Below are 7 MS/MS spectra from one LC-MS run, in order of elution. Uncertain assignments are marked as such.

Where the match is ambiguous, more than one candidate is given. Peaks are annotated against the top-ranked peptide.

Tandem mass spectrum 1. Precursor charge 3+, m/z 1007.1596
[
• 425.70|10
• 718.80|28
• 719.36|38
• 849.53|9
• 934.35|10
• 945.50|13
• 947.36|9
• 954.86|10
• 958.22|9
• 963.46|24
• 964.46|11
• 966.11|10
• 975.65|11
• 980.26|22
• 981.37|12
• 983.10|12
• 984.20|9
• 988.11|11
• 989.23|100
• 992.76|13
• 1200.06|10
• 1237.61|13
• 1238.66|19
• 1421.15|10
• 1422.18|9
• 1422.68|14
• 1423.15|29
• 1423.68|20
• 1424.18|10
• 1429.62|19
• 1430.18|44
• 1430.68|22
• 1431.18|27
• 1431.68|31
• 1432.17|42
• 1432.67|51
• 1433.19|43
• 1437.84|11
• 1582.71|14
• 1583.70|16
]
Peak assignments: none
Best match: no reliable match

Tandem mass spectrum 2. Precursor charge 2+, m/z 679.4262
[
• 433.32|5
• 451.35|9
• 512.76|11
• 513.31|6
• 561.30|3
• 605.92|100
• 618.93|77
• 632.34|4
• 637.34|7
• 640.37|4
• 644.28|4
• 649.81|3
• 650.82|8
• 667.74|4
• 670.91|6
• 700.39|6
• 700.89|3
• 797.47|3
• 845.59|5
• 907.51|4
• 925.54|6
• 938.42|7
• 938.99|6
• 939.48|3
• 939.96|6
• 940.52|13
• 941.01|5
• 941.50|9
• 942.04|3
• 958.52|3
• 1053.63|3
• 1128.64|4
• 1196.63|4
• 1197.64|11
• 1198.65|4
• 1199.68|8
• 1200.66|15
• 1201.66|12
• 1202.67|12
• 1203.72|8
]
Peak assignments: none
Best match: unassigned

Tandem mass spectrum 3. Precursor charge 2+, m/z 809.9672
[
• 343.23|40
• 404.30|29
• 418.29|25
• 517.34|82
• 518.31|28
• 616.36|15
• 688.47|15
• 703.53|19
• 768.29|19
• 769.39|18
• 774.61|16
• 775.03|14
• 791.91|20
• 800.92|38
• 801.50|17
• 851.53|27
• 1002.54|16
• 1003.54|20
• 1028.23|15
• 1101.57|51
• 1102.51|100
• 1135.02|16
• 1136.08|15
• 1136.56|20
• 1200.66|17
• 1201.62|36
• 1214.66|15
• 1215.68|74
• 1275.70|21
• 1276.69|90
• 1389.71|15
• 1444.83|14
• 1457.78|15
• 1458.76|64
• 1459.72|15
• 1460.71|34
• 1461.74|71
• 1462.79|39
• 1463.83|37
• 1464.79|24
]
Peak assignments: y3 +WRR = 517.34 | y4 +V = 616.36 | y9 = 1201.62 | b1 +[TMTpro]-I = 418.29 | b6 = 1003.54 | b7 +V = 1102.51 | b9 +WR = 1444.83 | precursor-H2O++ = 800.92 | y3 isotope = 518.31
Best match: [TMTpro]-IGRWGEVWRR - 40%

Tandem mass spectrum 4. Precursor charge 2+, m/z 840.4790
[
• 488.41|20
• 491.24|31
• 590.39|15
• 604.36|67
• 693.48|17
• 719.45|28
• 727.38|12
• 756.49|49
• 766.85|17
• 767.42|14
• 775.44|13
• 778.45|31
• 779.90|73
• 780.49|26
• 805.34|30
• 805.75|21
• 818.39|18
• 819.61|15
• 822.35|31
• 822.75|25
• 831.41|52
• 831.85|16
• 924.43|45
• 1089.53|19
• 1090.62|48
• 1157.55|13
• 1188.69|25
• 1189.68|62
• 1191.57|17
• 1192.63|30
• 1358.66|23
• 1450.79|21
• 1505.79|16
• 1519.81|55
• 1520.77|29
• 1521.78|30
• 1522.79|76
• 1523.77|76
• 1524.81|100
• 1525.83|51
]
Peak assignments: none
Best match: none found

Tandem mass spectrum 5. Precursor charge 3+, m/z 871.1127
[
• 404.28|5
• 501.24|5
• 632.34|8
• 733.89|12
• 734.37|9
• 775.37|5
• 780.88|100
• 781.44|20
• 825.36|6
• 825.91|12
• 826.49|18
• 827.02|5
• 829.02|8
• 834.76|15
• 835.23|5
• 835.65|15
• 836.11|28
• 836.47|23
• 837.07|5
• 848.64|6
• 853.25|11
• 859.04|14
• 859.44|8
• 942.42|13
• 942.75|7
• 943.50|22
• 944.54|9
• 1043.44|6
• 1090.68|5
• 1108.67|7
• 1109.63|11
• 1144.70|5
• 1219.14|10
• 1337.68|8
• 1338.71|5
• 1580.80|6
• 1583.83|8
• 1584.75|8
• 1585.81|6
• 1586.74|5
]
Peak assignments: none
Best match: no confident match

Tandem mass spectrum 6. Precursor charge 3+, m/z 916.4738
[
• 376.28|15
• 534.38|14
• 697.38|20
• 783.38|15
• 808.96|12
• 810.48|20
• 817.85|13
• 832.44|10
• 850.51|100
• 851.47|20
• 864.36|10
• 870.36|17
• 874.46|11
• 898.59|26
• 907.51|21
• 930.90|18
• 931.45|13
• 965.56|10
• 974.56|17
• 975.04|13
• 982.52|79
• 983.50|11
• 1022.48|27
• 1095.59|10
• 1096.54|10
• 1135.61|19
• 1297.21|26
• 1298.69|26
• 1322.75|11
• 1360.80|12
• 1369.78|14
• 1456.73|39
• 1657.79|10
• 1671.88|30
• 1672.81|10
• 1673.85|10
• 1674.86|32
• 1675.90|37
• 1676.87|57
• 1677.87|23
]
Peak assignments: none
Best match: not identified

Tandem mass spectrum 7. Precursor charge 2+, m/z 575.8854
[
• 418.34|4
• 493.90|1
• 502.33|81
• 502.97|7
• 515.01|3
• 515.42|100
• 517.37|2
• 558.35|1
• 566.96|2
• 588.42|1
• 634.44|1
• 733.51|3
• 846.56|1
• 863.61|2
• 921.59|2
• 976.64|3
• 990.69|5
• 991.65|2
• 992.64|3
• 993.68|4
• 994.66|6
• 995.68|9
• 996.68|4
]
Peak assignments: none
Best match: unassigned

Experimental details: Biological source: Streptomyces formicae. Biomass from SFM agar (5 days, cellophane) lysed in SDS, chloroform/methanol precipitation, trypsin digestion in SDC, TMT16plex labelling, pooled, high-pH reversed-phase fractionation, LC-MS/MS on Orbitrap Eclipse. Recorded for this sample: material: whole-cell biomass; medium: SFM agar; time: 5 days growth. The digest was prepared with trypsin. The peptide ions were fragmented by CID; the mass spectrometer was Orbitrap Eclipse. Low-resolution MS/MS; allow 0.5 m/z on fragment masses.